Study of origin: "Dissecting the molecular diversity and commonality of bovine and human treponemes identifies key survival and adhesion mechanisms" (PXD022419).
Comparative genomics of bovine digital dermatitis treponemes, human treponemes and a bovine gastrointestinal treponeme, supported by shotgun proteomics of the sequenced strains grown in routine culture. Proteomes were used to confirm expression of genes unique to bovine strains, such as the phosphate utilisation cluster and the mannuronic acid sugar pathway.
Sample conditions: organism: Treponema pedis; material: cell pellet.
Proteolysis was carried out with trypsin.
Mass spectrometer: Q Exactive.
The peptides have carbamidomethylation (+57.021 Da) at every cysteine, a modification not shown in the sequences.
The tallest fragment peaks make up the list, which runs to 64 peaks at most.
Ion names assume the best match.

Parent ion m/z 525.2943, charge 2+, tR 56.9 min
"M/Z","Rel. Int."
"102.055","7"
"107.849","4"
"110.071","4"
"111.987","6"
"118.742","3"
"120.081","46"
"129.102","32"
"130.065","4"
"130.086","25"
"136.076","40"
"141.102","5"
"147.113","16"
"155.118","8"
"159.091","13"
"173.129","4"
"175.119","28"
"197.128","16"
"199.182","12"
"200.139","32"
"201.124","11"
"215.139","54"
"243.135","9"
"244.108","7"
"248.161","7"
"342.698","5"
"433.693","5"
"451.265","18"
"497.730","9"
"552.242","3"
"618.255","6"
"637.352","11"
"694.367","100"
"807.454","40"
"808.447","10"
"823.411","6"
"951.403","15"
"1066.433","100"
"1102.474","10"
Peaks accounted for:
y1 +R: 175.119
y3 +YL: 451.265
y4 +W: 637.352
y5 +G: 694.367
y6 +I: 807.454
b2 +EL: 243.135
a1: 102.055
a2: 215.139
internal GW: 244.108
immonium Y: 136.076
immonium W: 159.091
Best hit: ELIGWYLR
Match confidence: 0.99
Elemental formula: C51H76N12O12
Error: +3.3 ppm
Matched intensity: 45%
Bonds covered: 5 of 7
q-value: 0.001
Protein match: Uncharacterized protein (TPE_1313, S5ZZQ2)
Measured neutral mass: 1048.574 Da
Residues the ladder does not order: E1-L2, Y6-L7